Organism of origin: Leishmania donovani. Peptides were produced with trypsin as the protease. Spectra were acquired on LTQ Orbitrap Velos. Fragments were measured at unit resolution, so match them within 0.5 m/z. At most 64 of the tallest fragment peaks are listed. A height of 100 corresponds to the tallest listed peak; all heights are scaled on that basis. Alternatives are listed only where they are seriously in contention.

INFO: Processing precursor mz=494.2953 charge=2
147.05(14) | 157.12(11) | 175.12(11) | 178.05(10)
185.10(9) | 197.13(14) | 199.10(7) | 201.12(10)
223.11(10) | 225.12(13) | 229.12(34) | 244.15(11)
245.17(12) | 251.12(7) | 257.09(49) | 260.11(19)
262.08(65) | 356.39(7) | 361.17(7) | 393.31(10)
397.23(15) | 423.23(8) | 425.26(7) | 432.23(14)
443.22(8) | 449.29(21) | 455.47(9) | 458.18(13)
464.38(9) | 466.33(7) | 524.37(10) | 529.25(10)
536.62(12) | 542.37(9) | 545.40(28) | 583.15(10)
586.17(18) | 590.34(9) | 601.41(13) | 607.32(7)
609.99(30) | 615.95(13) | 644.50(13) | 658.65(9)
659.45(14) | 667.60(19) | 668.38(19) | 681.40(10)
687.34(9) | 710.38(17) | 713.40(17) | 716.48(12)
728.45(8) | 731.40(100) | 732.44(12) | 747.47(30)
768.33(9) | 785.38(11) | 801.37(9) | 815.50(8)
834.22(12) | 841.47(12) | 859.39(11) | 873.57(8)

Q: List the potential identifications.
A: QKREWIK
Certainty: highly likely

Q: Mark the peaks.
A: 147.05 (y1), 260.11 (y2), 731.40 (y5), 859.39 (y6), 257.09 (b2), 542.37 (b4), 728.45 (b5), 713.40 (y5-H2O), 710.38 (b5-H2O), 229.12 (a2), 841.47 (b6 or y6-H2O), 732.44 (y5 M+1)